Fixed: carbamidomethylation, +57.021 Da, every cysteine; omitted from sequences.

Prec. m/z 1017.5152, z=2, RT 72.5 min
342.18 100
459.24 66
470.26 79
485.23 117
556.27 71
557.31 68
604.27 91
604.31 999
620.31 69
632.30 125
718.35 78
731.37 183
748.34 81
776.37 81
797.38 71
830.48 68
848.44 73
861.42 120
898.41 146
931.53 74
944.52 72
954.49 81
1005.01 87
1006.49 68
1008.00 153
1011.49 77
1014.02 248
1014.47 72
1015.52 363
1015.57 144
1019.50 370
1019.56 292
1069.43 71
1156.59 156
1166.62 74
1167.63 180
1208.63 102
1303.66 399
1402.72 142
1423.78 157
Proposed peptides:
1. LQNEFVFTTAEYMLSLK (0.90)
Modifications: none; Bond coverage: 5 of 16; Precursor neutral mass: 2033.016 Da; Order not fixed by the main ion series: L1-E4, A10-K17
Fragment matches:
| m/z | ion |
|---|---|
| 485.23 | b4 |
| 604.31 | a5 |
| 632.30 | b5 |
| 731.37 | b6 |
| 861.42 | b7-NH3 |
| 954.49 | y8 |
| 1156.59 | y10 |
| 1303.66 | y11 |
| 1402.72 | y12 |

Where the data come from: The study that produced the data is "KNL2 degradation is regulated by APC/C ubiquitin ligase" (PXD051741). The sample material stems from Arabidopsis thaliana. The proteins were cleaved with trypsin. Instrument used: maXis.